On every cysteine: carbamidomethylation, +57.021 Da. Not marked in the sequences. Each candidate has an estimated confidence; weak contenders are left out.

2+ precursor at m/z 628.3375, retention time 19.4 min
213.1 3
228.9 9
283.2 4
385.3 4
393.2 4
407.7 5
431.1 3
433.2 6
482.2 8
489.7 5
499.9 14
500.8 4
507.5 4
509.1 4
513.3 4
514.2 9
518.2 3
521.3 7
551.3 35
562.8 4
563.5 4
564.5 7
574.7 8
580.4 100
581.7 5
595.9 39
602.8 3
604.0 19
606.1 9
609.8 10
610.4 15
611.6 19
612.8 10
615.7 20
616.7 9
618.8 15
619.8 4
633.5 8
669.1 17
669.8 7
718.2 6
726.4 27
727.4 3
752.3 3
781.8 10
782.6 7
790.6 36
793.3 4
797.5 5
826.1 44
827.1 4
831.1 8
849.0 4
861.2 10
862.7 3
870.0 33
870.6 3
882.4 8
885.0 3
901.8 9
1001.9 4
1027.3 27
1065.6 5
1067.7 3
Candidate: NNPVLTGEAGVGK [very likely, 90%]
Elemental formula: C53H90N16O19
Calculated mass: 1254.6568 Da
Order not fixed by the main ion series: P3-E8, A9-K13
Fragment ions:
| m/z | ion |
|---|---|
| 228.9 | b2 |
| 431.1 | y5 |
| 514.2 | y11 2+ |
| 521.3 | b5-NH3 |

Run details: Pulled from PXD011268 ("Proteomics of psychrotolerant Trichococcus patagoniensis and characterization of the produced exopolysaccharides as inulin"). Taxon: Trichococcus patagoniensis. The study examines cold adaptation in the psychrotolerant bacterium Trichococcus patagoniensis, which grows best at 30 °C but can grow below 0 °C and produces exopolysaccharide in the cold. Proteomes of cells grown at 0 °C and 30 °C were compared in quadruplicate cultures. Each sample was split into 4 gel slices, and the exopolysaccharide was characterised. Protease: trypsin. Run on LTQ Orbitrap, fragmented with CID. Fragment m/z values are accurate only to about 0.5.